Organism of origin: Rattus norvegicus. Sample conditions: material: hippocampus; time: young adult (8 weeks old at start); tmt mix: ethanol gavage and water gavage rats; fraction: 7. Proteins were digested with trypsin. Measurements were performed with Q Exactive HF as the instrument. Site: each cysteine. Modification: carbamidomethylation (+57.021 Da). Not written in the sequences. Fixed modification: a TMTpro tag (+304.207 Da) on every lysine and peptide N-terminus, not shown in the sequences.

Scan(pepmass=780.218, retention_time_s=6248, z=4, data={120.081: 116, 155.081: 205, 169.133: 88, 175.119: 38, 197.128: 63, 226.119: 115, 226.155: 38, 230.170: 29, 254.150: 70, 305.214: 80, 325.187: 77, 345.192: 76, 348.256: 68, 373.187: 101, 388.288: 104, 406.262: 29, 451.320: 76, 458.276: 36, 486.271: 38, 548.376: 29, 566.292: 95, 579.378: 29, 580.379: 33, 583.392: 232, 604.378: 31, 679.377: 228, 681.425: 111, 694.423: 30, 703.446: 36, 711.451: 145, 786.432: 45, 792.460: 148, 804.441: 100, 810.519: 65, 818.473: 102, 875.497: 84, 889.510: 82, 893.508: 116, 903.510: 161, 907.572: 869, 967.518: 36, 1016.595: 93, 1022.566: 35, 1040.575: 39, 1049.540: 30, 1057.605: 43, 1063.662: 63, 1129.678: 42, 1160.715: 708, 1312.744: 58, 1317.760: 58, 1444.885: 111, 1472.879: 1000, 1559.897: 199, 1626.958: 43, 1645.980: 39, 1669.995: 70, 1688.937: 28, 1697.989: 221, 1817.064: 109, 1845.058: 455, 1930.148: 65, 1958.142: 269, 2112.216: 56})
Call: TCLITFKPGAFIPGVPVQPVVLR [near certain]
Molecular formula: C135[13C]14H243N31[15N]4O34S
Explained intensity: 80%
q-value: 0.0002
Measured neutral mass: 3116.843 Da
Order not shown by the fragments: P8-G9, P19-L22
Annotation: Imm-F at 120.081, int. PG at 155.081, int. VP-CO at 169.133, y1 at 175.119, int. VP at 197.128, int. QP at 226.119, int. PGV at 254.150, tag ion at 305.214, int. PVQ at 325.187, int. PGAF at 373.187, b1 at 406.262, int. PGAFI at 486.271, b2 at 566.292, int. FK at 580.379, y5 at 583.392, b3 at 679.377, int. TFK at 681.425, y6-NH3 at 694.423, y6 at 711.451, b4 at 792.460, y7 at 810.519, b5-H2O at 875.497, b5 at 893.508, y8 at 907.572, b6-H2O at 1022.566, b6 at 1040.575, y10 at 1063.662, y11 at 1160.715, a7 at 1444.885, b7 at 1472.879, b9 at 1626.958, y16 at 1645.980, a10 at 1669.995, b10 at 1697.989, a11 at 1817.064, b11 at 1845.058, a12 at 1930.148, b12 at 1958.142, b14 at 2112.216
Further peaks fit a co-eluting peptide: SDPSIVLLLQCDIQK, charge 3, m/z 779.78; its peaks: y1 at 451.320, y2 at 579.378, b5 at 804.441, b6 at 903.510, y5 at 967.518, b7 at 1016.595, b8 at 1129.678